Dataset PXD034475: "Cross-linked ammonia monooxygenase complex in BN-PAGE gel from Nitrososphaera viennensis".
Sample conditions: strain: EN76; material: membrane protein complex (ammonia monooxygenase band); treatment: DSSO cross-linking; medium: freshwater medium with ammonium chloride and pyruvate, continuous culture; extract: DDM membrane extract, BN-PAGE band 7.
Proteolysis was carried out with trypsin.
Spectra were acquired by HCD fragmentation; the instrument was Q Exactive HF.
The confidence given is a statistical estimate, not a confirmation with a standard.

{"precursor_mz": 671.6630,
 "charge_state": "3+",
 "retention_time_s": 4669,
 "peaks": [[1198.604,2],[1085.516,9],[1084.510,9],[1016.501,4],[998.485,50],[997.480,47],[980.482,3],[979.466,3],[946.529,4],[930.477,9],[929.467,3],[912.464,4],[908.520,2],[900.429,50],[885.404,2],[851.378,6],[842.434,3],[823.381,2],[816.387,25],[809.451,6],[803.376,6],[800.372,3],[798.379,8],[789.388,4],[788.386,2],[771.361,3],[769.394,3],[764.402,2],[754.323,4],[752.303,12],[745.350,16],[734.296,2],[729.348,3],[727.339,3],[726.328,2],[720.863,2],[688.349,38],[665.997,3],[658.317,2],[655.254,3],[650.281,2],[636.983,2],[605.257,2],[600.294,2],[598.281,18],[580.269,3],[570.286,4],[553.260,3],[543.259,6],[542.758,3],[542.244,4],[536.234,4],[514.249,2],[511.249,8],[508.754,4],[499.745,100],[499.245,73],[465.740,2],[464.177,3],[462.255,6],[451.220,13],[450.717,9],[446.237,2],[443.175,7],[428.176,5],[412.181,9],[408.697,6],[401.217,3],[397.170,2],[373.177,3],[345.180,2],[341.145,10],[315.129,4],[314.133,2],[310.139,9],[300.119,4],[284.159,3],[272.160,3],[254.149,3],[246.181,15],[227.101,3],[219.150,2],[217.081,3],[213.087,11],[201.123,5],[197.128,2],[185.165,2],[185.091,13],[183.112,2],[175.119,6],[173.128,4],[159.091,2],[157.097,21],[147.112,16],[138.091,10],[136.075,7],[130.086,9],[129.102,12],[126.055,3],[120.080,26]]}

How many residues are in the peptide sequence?
The peptide has 19 residues.

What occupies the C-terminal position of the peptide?
It is lysine (K).

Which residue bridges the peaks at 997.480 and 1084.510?
Subtraction gives 87.030, which matches the residue mass of serine (S) (87.032).

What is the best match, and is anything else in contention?
1) SPDQAVFALSPPDPESEVK (prob. 99%)

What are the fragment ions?
120.080: Imm-F
129.102: y1-18
130.086: y1-17
147.112: y1
157.097: a2
173.128: int LS-28
183.112: int LS-18
185.091: b2
201.123: int LS
213.087: int PD
217.081: int ES
227.101: int PE
246.181: y2
254.149: int ALS-18
272.160: int ALS
300.119: b3
310.139: int PPD
314.133: int PES
315.129: int DQA
341.145: int PDQ
397.170: int SPPD
412.181: int PDQA
428.176: b4
443.175: int PESE
446.237: int QAVF
450.717: y8^2
462.255: y4
499.245: y9^2
511.249: int PDQAV
536.234: int PPDPE
542.244: int PESEV
542.758: y10^2
570.286: a6
580.269: b6-18
598.281: b6
655.254: int PDPESE
658.317: int PDQAVF
688.349: y6
727.339: b7-18
745.350: b7
788.386: a8
798.379: b8-18
803.376: y7
816.387: b8
900.429: y8
929.467: b9
979.466: y9-18
997.480: y9
998.485: b10-18
1016.501: b10
1084.510: y10
1085.516: y10 13C

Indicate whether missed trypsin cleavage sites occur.
Zero.

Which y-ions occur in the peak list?
y1, y2, y4, y6, y7, y8, y9 and y10.

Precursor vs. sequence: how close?
Taking 671.6652 as the calculated m/z, the error equals -3.3 ppm.

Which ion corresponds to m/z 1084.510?
Peak at m/z 1084.510, assigned y10: the last 10 residues (SPPDPESEVK), charge 1+.